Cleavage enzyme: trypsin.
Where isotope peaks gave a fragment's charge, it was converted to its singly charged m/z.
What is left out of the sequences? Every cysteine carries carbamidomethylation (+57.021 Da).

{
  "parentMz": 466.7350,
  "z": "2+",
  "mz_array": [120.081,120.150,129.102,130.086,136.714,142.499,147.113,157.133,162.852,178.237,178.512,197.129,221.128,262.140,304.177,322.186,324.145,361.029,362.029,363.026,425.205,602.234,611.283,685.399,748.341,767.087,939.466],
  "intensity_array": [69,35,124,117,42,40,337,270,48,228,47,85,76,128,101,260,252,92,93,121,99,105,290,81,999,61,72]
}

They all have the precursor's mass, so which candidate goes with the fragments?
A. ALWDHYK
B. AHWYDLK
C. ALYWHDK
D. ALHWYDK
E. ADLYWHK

Chosen: D (ALHWYDK).

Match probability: 0.99
Labelled peaks: y1-H2O+ at 129.102; y1-NH3+ at 130.086; y1+ at 147.113; a2+ at 157.133; y2+ at 262.140; b3-H2O+ at 304.177; b3+ at 322.186; internal-HW at 324.145; y3+ at 425.205; internal-HWYD at 602.234; y4+ at 611.283; y5+ at 748.341